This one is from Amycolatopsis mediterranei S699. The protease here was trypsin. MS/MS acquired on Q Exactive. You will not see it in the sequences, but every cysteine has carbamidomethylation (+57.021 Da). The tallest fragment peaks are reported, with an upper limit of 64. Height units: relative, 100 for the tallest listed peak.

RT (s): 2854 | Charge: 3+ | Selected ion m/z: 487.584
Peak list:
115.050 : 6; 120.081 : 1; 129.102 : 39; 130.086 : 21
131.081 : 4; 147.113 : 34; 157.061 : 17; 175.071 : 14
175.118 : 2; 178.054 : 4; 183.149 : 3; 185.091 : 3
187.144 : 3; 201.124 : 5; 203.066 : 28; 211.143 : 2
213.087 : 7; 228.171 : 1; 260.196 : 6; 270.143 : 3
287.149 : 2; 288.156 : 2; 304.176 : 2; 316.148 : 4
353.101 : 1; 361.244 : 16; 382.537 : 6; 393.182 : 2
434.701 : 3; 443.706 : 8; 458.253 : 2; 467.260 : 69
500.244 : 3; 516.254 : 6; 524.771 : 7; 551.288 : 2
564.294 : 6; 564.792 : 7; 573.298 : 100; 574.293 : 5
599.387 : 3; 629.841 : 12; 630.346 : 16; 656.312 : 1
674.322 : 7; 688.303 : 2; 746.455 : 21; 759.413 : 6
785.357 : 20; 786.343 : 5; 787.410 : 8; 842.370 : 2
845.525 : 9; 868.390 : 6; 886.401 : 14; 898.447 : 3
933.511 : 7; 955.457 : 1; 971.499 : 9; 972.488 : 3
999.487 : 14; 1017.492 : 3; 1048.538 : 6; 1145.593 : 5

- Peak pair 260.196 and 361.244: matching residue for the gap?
  The gap is 101.048, which matches threonine (T), residue mass 101.048.

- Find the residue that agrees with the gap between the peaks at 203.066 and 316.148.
  They sit 113.082 apart, and that matches leucine or isoleucine (L/I) (residue mass 113.084).

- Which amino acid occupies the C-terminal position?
  Lysine, K.

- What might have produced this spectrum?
  SDIPDFRPGDTLK, almost certain, 99%

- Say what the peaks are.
  120.081 immonium F
129.102 y1-18
130.086 y1-17
147.113 y1
175.071 a2
183.149 IP-28 internal
185.091 PD-28 internal
203.066 b2
211.143 IP internal
213.087 PD internal
260.196 y2
288.156 a3
304.176 FR internal
316.148 b3
361.244 y3
382.537 y10^3
458.253 FRPG internal
467.260 y8^2
516.254 y9-17^2
524.771 y9^2
564.294 y10-18^2
564.792 y10-18^2+i
573.298 y10^2
629.841 y11^2
630.346 y6
933.511 y8
1048.538 y9
1145.593 y10